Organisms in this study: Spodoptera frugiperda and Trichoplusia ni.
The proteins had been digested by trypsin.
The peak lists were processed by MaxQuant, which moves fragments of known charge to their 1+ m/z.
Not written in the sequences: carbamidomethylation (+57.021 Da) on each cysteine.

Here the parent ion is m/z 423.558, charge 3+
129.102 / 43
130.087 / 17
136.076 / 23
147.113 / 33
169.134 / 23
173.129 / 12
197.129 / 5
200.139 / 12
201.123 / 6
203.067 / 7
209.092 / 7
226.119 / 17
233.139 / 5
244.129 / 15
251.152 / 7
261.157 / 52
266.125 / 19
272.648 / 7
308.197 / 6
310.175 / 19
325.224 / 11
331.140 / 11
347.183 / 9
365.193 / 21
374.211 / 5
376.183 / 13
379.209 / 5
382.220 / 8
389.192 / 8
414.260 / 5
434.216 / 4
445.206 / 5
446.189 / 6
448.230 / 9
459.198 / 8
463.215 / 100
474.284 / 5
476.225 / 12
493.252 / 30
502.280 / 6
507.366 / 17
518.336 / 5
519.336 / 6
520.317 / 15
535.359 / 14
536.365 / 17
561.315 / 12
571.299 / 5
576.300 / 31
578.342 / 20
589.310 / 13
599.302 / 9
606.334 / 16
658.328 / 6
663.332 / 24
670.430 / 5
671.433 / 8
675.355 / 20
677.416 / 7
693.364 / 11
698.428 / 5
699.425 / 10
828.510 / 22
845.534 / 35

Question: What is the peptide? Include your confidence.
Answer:
- NLHQLSISDNK, 99%

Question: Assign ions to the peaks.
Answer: 463.22 -> y4 | 261.16 -> y2 | 129.10 -> y1-H2O | 147.11 -> y1 | 576.30 -> y5 | 493.25 -> b4 | 663.33 -> y6 | 365.19 -> b3 | 675.36 -> b6-H2O | 578.34 -> a5 | 266.13 -> HQ internal | 130.09 -> y1-NH3 | 606.33 -> b5 | 244.13 -> y2-NH3 | 376.18 -> y3 | 589.31 -> b5-NH3 | 173.13 -> LS-CO internal | 200.14 -> a2 | 476.23 -> b4-NH3 | 693.36 -> b6 | 251.15 -> LH internal | 203.07 -> SD internal | 201.12 -> LS internal | 446.19 -> y4-NH3 | 379.21 -> LHQ internal | 445.21 -> y4-H2O

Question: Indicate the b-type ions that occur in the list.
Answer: b3, b4, b5 and b6.

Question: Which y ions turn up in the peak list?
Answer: y1, y2, y3, y4, y5 and y6.